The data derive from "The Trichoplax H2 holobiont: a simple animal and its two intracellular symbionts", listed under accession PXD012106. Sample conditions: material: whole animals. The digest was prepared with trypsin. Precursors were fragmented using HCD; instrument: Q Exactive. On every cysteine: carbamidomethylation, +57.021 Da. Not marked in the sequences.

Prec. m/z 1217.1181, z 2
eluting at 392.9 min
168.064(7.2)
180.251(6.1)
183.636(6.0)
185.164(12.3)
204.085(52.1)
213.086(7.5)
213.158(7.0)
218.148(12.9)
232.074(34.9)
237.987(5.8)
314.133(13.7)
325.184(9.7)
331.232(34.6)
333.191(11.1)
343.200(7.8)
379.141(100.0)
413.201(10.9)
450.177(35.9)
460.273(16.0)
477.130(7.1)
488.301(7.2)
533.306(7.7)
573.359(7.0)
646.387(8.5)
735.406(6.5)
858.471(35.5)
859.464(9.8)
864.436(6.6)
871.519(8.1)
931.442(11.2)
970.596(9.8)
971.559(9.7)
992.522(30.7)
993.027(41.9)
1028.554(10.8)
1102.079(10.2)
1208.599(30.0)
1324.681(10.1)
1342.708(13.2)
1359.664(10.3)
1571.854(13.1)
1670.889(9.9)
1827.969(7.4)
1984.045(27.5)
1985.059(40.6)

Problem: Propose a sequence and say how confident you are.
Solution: CAFAPTDVTKEQDVLNAIELAK - high, 99%

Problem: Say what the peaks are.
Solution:
* 379.141 = b3
* 993.027 = y18^2+i
* 1985.059 = y18+i
* 450.177 = b4
* 232.074 = b2
* 331.232 = y3
* 992.522 = y18^2
* 1208.599 = p-NH3^2
* 1984.045 = y18
* 460.273 = y4
* 314.133 = internal PTD
* 1342.708 = y12
* 1571.854 = y14
* 218.148 = y2
* 185.164 = internal VL-CO
* 413.201 = internal PTDV
* 970.596 = y9
* 871.519 = y8
* 573.359 = y5
* 213.158 = internal VL